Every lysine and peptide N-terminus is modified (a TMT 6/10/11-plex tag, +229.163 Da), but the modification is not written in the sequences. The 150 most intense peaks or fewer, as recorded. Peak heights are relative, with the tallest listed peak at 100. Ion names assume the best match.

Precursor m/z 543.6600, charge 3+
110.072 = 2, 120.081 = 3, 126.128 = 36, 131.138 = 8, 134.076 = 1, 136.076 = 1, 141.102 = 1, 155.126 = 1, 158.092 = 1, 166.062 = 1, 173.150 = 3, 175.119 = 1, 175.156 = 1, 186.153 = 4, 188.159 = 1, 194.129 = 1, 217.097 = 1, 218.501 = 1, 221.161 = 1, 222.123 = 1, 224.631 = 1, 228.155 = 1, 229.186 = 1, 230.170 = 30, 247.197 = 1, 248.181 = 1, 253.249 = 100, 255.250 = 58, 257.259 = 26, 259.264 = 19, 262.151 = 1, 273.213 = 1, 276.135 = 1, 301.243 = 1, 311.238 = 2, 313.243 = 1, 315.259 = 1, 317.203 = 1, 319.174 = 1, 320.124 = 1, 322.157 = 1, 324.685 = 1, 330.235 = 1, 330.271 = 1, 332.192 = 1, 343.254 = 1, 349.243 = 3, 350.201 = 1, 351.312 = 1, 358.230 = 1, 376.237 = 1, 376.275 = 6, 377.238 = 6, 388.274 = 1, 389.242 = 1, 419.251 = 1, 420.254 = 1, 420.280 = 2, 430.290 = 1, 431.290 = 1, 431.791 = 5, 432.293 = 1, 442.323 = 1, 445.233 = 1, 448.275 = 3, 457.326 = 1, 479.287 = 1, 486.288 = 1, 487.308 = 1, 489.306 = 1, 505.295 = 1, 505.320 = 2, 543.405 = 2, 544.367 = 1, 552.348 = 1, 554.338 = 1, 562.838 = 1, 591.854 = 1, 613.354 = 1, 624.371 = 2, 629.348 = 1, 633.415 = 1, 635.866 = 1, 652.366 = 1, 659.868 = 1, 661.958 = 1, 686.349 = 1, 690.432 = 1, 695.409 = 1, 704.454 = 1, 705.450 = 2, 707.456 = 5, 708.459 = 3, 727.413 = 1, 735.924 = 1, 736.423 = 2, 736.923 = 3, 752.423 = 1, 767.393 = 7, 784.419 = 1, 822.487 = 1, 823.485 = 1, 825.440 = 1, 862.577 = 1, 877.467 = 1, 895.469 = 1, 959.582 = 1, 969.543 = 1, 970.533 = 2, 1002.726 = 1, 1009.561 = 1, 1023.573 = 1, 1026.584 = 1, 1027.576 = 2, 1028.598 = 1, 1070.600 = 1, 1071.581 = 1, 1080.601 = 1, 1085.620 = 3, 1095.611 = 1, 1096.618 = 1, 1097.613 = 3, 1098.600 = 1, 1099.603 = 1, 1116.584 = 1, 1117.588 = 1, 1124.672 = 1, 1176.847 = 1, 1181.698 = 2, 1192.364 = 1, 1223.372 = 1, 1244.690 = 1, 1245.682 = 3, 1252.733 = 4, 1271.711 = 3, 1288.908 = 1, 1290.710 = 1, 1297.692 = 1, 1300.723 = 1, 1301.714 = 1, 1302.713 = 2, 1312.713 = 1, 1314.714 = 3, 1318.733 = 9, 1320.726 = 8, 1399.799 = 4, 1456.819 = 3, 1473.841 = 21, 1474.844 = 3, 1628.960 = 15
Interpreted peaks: 376.275 is y1, 505.320 is y2, 862.577 is y3, 431.791 is y3^2, 489.306 is y4^2, 1181.698 is y6, 1252.733 is y7, 377.238 is b1, 448.275 is b2, 505.295 is b3, 652.366 is b4, 767.393 is b5, 487.308 is y2-H2O, 349.243 is a1, 420.280 is a2, 624.371 is a4, 1628.960 is p, 120.081 is imm F, 230.170 is whole tag, 126.128 is reporter ion, 131.138 is reporter ion, 432.293 is y3^2 M+1
Match: FAGFDKEK [probable]
Modifications: only the fixed ones
Elemental formula: C68[13C]12H124N13[15N]3O19
Matched intensity: 28%
Bond coverage: 7 of 7
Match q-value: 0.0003
Observed mass: 1627.958 Da

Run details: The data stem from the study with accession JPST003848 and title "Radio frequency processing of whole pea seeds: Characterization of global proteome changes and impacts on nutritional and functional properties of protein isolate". The biological source of the sample is Lathyrus oleraceus subsp. oleraceus. Sample details: material: seed protein isolate. Peptides were produced with trypsin as the protease. Instrument = Q Exactive.